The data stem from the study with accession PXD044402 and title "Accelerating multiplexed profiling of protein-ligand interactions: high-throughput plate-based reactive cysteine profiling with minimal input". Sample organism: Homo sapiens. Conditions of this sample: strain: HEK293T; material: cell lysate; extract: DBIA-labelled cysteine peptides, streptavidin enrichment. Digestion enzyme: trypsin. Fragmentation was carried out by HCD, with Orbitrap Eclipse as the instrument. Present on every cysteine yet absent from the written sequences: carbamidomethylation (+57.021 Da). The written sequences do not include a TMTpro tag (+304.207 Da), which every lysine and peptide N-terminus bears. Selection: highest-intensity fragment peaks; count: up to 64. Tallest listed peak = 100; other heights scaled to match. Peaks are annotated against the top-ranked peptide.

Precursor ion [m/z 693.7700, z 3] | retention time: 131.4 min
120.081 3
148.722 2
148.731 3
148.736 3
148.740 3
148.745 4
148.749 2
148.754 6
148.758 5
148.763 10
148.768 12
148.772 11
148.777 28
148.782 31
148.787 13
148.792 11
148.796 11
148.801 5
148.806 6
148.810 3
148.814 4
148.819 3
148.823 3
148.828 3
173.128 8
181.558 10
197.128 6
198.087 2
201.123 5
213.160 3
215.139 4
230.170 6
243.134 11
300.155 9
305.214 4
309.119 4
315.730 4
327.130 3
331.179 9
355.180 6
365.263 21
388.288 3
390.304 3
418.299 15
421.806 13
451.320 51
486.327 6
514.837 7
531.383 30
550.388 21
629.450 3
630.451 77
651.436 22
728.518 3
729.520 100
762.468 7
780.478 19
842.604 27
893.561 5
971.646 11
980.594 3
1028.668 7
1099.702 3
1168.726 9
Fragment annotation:
m/z 729.520: b4+
m/z 630.451: b3+
m/z 451.320: y1+
m/z 531.383: b2+
m/z 842.604: b5+
m/z 651.436: y3+
m/z 550.388: y2+
m/z 780.478: y4+
m/z 418.299: b1+
m/z 243.134: internal-LE
m/z 971.646: b6+
m/z 1168.726: b9-H2O+
m/z 300.155: internal-LEG
m/z 173.128: internal-SL-CO
m/z 1028.668: b7+
m/z 762.468: y4-H2O+
m/z 893.561: y5+
m/z 201.123: internal-SL
m/z 215.139: internal-LE-CO
m/z 305.214: intact tag
m/z 1099.702: b8+
m/z 980.594: y6+
m/z 213.160: internal-IV
m/z 390.304: a1+
Rank 1: LIVVLEGASLETVK
Match confidence: very strong
PTMs: only the fixed ones | Monoisotopic mass: 2078.2848 Da | Error: +1.6 ppm | Explained intensity: 61% | Cleavages seen: 13 of 13 | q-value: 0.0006 | Residues whose order the peaks leave open: none